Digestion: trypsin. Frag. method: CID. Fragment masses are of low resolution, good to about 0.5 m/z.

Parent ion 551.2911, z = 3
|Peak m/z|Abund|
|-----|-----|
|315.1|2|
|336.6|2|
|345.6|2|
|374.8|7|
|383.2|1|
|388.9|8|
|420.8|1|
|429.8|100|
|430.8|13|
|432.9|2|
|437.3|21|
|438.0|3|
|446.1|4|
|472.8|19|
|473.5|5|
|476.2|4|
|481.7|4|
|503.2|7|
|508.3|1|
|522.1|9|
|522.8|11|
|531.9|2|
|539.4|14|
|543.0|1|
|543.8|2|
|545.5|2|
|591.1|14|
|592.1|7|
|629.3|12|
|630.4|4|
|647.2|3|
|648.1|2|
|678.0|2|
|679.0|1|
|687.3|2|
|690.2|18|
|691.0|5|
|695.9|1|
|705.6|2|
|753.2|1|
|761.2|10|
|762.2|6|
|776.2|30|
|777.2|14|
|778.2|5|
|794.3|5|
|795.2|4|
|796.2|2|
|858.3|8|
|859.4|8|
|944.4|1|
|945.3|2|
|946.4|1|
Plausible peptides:
1. EIKFEFPAVDTLDK: secure
Precursor mass error: +0.6 ppm | Backbone bonds with an ion: 6 of 13 | Neutral mass: 1650.851 Da | Order not fixed by the main ion series: E1-E5, T11-K14
What each peak is:
  476.2 y4
  591.1 y5
  690.2 y6
  345.6 y6²⁺
  761.2 y7
  858.3 y8
  429.8 y8²⁺
  503.2 y9²⁺
  647.2 b5
  794.3 b6
  446.1 b7²⁺
  481.7 b8²⁺
  776.2 b6-H2O
  437.3 b7-H2O²⁺
  472.8 b8-H2O²⁺
  522.1 b9-H2O²⁺
  592.1 y5 13C
  648.1 b5 13C
  691.0 y6 13C
  762.2 y7 13C
  777.2 b6-H2O 13C